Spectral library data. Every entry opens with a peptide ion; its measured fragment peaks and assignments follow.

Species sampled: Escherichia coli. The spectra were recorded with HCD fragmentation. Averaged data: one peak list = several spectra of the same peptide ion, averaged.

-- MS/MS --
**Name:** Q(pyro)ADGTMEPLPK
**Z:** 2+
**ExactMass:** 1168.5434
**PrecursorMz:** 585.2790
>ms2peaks
84.045 [9] a_1+
84.081 [20] imm K-NH3
86.097 [92] imm L/I
87.056 [6]
88.040 [8] imm D
101.071 [6]
102.055 [5] imm E
104.053 [6] imm M
110.072 [14]
115.087 [3]
120.081 [12]
129.102 [26] y_1-H2O+
130.086 [9] y_1-NH3+
131.082 [4] int GT-CO
136.076 [30]
147.113 [21] y_1+
155.081 [12] a_2+
157.097 [4]
159.076 [7] int GT
165.069 [9]
173.056 [3] int DG
175.119 [13]
183.076 [14] b_2+
183.113 [4]
183.149 [6]
185.165 [5]
199.180 [42]
200.139 [4]
201.123 [6]
226.155 [16] y_2-H2O+
227.139 [3] y_2-NH3+
227.175 [12]
228.098 [6]
228.134 [11]
229.118 [4]
238.082 [3]
244.165 [100] y_2+
256.092 [8] int DGT-H2O
261.090 [7] int ME
274.103 [4] int DGT
298.103 [9] b_3+
301.775 [11]
317.218 [5]
341.218 [4]
355.124 [6] b_4+
357.249 [5] y_3+
358.142 [5] int MEP
410.166 [7]
420.151 [7]
438.161 [27] b_5-H2O+
454.302 [27] y_4+
456.172 [13] b_5+
472.202 [11]
493.203 [8]
543.313 [31]
565.335 [10] y_5-H2O+
569.201 [7] b_6-H2O+
583.345 [9] y_5+
642.382 [7]
698.245 [6] b_7-H2O+
714.385 [17] y_6+
815.431 [4] y_7+
828.455 [9]
942.498 [19]
Confidence: 99%

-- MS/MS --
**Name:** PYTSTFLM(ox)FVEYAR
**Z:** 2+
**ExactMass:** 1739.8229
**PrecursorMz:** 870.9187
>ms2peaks
120.081 [52] imm F
129.102 [54]
130.065 [13]
130.086 [9]
136.076 [100] imm Y
143.118 [31]
147.113 [20]
159.091 [21]
169.097 [11]
171.113 [27]
175.119 [40] y_1+
181.097 [21]
183.149 [13]
187.144 [28]
197.128 [10]
201.123 [24]
211.144 [12]
215.139 [53]
216.098 [23]
226.119 [14]
228.134 [12]
229.118 [18]
233.128 [62] a_2+
233.165 [10]
243.134 [53]
244.165 [13]
249.160 [15]
261.123 [36] b_2+
265.118 [10]
272.173 [10]
275.103 [10]
277.155 [12]
292.129 [31]
322.187 [15]
362.170 [17] b_3+
409.216 [10] y_3+
430.231 [13]
538.261 [10] y_4+
633.337 [22]
784.393 [13] y_6+
861.932 [16]
862.430 [22]
863.422 [10]
867.433 [26] y_7-CH4SO+
915.455 [10]
931.446 [13] y_7+
968.998 [15]
969.499 [20]
980.524 [19] y_8-CH4SO+
1044.511 [10] y_8+
1073.047 [15]
1127.583 [13] y_9-CH4SO+
1128.570 [9] y_9-CH4SO+ isotope
1159.078 [20]
1159.569 [36]
1191.580 [11] y_9+
1196.593 [9]
1197.593 [9]
1228.626 [11] y_10-CH4SO+
1315.661 [11] y_11-CH4SO+
1380.672 [11]
1416.725 [15] y_12-CH4SO+
1417.708 [10] y_12-CH4SO+ isotope
1480.706 [11] y_12+
Confidence: 99%

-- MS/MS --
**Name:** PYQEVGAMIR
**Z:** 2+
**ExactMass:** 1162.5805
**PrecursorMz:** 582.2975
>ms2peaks
120.081 [19]
129.102 [11]
130.087 [6]
131.082 [21]
136.076 [47] imm Y
141.102 [4]
147.113 [11]
158.093 [9] y_1-NH3+
159.076 [18]
175.119 [44] y_1+
199.180 [4]
201.124 [4]
216.098 [9]
232.111 [12]
233.129 [100] a_2+
244.166 [12]
257.140 [13]
258.109 [10] int QE
261.123 [35] b_2+
271.177 [12] y_2-NH3+
285.135 [11]
288.204 [5] y_2+
292.130 [9] int YQ
302.521 [7]
339.166 [5]
389.183 [19] b_3+
402.218 [5] y_3-NH3+
419.246 [6] y_3+
421.174 [4] int YQE
443.236 [6] y_8-H2O++
458.303 [10]
468.205 [5]
490.284 [5] y_4+
518.224 [10] b_4+
547.304 [55] y_5+
586.369 [26]
646.371 [48] y_6+
685.437 [29]
757.403 [5] y_7-H2O+
775.413 [60] y_7+
848.501 [24]
879.452 [8]
885.458 [11] y_8-H2O+
886.450 [28] y_8-NH3+
903.473 [80] y_8+
1006.557 [15]
1066.534 [40] y_9+
Confidence: 99%

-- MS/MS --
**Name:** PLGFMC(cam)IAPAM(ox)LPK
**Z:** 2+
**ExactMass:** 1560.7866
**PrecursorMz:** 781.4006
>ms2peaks
120.081 [100] imm F
124.436 [7]
124.457 [10]
124.463 [28]
124.474 [34]
124.480 [7]
124.485 [27]
124.489 [19]
124.495 [36]
124.499 [9]
124.503 [30]
124.509 [13]
124.515 [28]
124.522 [21]
124.534 [9]
124.541 [10]
124.571 [7]
129.102 [12] y_1-H2O+
136.076 [17]
166.086 [19]
175.119 [10]
183.149 [48] a_2+
191.118 [39]
211.144 [21] b_2+
212.607 [38]
217.097 [7]
219.113 [13]
235.144 [8]
244.093 [8]
244.165 [28] y_2+
263.102 [7]
267.133 [25]
268.165 [30] b_3+
288.134 [8]
301.780 [28]
316.132 [14] int PAM(ox)
345.157 [10] int C(cam)IA
357.177 [7]
376.194 [7]
387.239 [23] a_4+
402.246 [7]
415.233 [17] b_4+
470.276 [7]
497.976 [13]
608.375 [10] y_6-CH4SO+
672.376 [28] y_6+
706.302 [8] b_6+
743.411 [15] y_7+
779.403 [12]
828.357 [11]
829.363 [12]
839.443 [8]
890.428 [8] b_8+
892.487 [8]
899.394 [13]
952.523 [13] y_9-CH4SO+
1016.528 [9] y_9+
1081.563 [8]
1083.561 [7] y_10-CH4SO+
1195.605 [9]
1257.559 [9]
1258.565 [16]
1287.660 [9] y_12-CH4SO+
1351.648 [10] y_12+
Confidence: 99%

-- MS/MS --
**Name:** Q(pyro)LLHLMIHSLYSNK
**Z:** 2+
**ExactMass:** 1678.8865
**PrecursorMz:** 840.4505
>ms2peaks
120.081 [17]
129.102 [56] y_1-H2O+
130.087 [14] y_1-NH3+
136.076 [30] imm Y
147.113 [25] y_1+
169.134 [5]
173.129 [10] int SL-CO
175.119 [13]
183.150 [7]
197.129 [7] a_2+
199.181 [9]
201.124 [13] int SL
209.092 [7]
212.103 [7]
215.139 [10]
223.156 [18]
225.099 [9] int HS
226.119 [15]
244.129 [14] y_2-NH3+
251.103 [5] int YS
261.156 [26] y_2+
313.151 [7]
331.162 [6] y_3-NH3+
348.189 [36] y_3+
447.272 [52] a_4+
469.223 [7] int MIHS
475.267 [100] b_4+
485.271 [17] b_8++
501.247 [5] int HSLY
511.252 [25] y_4+
514.790 [8]
519.782 [20] b_9-H2O++
528.787 [24] b_9++
560.357 [18] a_5+
564.297 [10]
571.334 [6]
576.325 [10] b_10-H2O++
585.330 [8] b_10++
588.352 [60] b_5+
624.337 [9] y_5+
671.852 [19] y_11++
677.381 [5]
691.395 [7] a_6+
701.370 [7]
711.368 [21] y_6+
719.391 [49] b_6+
745.373 [6]
804.482 [7]
830.422 [6] y_7-H2O+
831.420 [9]
833.482 [13]
848.428 [26] y_7+
941.543 [6] a_8+
961.513 [17] y_8+
969.537 [14] b_8+
1038.558 [10] b_9-H2O+
1056.568 [10] b_9+
1092.553 [29] y_9+
1151.643 [11] b_10-H2O+
1169.652 [9] b_10+
1205.637 [22] y_10+
Confidence: 99%

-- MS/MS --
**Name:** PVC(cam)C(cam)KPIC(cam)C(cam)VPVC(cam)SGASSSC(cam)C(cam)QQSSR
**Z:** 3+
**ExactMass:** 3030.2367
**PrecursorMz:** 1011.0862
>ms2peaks
133.043 [27] imm C(cam)
169.134 [48] a_2+
175.119 [20] y_1+
178.066 [12]
197.129 [39] b_2+
204.087 [11]
216.005 [44]
303.445 [39]
321.070 [21] int C(cam)C(cam)
329.128 [9]
349.184 [25] y_3+
357.159 [53] b_3+
477.236 [14] y_4+
508.231 [10] b_8++
517.195 [15] b_4+
532.716 [11]
533.170 [10]
572.252 [16] int PVC(cam)SGA
574.246 [13]
581.243 [11]
588.243 [21] b_9++
592.277 [16]
605.299 [15] y_5+
623.780 [47]
637.776 [36] b_10++
640.799 [9]
645.281 [30] b_5+
672.306 [9]
686.308 [16] b_11++
735.836 [10] b_12++
759.370 [11]
765.334 [22] y_6+
766.317 [15]
781.291 [10] y_14++
781.803 [11] y_14++ isotope
855.409 [22] b_7+
870.348 [15] y_16-H2O++
870.838 [12] y_16-NH3++
879.352 [100] y_16++
909.884 [9]
925.365 [24] y_7+
928.886 [14] y_17++
957.878 [9]
993.480 [26]
1002.411 [17]
1005.053 [11]
1005.757 [19]
1015.446 [13] b_8+
1099.431 [35] y_9+
1111.776 [9]
1175.490 [11] b_9+
1186.456 [81] y_10+
1188.430 [13]
1257.486 [21] y_11+
1275.562 [38]
1276.541 [17]
1314.512 [35] y_12+
1315.535 [16] y_12+ isotope
1401.547 [32] y_13+
1418.544 [13]
1470.637 [17]
1561.580 [27] y_14+
1563.550 [12]
1757.689 [19] y_16+
Confidence: 99%